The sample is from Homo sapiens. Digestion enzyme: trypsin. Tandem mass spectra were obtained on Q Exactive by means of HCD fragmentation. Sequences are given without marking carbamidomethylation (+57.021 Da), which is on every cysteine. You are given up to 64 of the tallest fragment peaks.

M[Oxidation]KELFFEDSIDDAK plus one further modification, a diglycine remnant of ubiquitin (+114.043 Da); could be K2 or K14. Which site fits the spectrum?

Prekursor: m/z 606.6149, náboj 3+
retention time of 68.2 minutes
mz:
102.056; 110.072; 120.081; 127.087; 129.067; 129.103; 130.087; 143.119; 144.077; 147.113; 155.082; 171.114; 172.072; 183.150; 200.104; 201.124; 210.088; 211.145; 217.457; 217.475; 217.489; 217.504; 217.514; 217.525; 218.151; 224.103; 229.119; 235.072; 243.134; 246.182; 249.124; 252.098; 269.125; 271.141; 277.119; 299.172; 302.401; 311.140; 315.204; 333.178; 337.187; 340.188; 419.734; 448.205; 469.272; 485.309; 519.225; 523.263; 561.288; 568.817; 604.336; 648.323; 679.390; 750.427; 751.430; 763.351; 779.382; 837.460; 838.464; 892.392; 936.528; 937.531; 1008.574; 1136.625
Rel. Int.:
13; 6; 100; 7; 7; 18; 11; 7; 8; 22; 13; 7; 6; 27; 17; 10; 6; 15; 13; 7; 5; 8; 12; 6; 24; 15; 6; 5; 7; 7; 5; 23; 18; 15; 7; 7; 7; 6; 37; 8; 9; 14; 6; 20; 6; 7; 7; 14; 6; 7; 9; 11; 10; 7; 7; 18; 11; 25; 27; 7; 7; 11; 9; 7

K2 accounts for y1 at 147.113, y2 at 218.151 and y4 at 448.205, which K14 cannot do. It is on K2, making the peptide M[Oxidation]K[GG]ELFFEDSIDDAK.

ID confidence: confident
Matched peaks:
102.056 → imm. E
120.081 → imm. F
129.103 → y1-18
130.087 → y1-17
147.113 → y1
201.124 → y2-17
218.151 → y2
333.178 → y3
448.205 → y4
519.225 → b3
561.288 → y5
648.323 → y6
763.351 → y7
779.382 → b5
892.392 → y8